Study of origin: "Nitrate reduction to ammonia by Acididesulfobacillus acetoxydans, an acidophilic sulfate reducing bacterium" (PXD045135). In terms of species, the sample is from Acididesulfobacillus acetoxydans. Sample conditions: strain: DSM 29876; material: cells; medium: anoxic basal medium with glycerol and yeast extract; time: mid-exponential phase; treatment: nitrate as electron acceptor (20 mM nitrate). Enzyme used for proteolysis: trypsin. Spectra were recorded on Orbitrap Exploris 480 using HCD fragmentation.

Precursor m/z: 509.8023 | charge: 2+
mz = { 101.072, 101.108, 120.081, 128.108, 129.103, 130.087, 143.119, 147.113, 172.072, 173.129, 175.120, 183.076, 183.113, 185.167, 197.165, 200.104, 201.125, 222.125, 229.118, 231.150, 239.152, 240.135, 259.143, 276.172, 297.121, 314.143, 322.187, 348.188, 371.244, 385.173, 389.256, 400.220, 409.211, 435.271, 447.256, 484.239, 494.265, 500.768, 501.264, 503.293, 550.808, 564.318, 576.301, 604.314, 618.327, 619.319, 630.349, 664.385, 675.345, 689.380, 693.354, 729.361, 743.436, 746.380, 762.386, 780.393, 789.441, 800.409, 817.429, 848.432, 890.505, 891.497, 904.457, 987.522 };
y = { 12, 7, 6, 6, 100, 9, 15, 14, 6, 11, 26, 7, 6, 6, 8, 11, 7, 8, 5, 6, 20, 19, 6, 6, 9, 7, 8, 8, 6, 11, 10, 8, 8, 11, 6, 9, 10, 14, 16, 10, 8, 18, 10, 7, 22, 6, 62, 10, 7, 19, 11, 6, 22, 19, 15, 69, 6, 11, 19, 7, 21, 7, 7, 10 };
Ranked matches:
1. KFIPSEAVK (confidence 98%)
Precursor error: +4.1 ppm
From protein: Stage IV sporulation protein A (DEACI_2607, A0A8S0Y3G1)
Species: Acididesulfobacillus acetoxydans
Observed mass: 1017.590 Da
Order not fixed by the main ion series: P4-V8
Annotation: 147.113 is y1, 630.349 is y6, 743.436 is y7, 890.505 is y8, 276.172 is b2, 389.256 is b3, 129.103 is y1-H2O, 130.087 is y1-NH3, 259.143 is b2-NH3, 371.244 is b3-H2O, 101.108 is a1, 120.081 is imm. F